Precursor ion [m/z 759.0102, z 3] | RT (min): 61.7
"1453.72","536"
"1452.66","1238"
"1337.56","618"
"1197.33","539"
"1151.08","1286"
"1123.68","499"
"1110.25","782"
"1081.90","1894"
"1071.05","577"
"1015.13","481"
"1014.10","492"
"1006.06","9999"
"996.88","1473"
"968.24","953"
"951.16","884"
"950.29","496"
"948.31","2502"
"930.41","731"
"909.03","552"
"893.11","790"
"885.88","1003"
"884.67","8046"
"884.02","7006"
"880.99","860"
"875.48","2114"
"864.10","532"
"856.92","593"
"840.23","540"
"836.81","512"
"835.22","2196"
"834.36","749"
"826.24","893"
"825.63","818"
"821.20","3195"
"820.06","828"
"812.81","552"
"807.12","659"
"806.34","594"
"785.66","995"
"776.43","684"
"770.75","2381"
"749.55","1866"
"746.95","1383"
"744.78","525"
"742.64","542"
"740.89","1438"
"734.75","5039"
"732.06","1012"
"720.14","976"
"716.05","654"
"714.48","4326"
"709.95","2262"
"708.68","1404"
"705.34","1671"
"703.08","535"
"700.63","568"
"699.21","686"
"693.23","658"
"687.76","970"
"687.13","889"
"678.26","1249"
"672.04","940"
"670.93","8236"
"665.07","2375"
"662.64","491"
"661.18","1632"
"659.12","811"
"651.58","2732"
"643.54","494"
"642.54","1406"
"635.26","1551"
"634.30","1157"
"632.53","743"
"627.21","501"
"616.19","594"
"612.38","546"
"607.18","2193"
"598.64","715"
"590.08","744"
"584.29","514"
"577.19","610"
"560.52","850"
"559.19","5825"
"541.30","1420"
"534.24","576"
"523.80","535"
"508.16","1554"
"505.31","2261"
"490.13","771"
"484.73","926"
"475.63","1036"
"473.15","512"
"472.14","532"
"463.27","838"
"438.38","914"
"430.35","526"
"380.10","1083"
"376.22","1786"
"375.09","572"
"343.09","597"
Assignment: (+229.16)-AEEPPSQLDQDTQVQDMD
Confidence: fairly confident, 90%
Formula: C90[13C]4H148N23[15N]O39S
Bonds covered: 8 of 17
Precursor neutral mass: 2274.009 Da
Cleavage: one end was not made by the enzyme
Residues the ladder does not order: A1-E2, P4-Q10, D11-T12, M17-D18
Labelled peaks: [(380.10, "y3+"), (430.35, "b2+"), (490.13, "y4-H2O+"), (508.16, "y4+"), (541.30, "b3-H2O+ or b8++"), (559.19, "b3+"), (607.18, "y5+"), (770.75, "b12++"), (835.22, "b13++"), (875.48, "b14-H2O++"), (884.67, "b14++"), (948.31, "b15++"), (951.16, "y8+"), (1006.06, "b16++")]

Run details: This one is from Homo sapiens. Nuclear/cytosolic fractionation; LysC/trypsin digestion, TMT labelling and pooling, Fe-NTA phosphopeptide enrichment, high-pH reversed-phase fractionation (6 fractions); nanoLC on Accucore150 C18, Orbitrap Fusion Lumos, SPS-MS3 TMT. The protease here was trypsin. The spectra come from Orbitrap Fusion Lumos, and fragmentation was by CID. Low-resolution MS/MS; allow 0.5 m/z on fragment masses.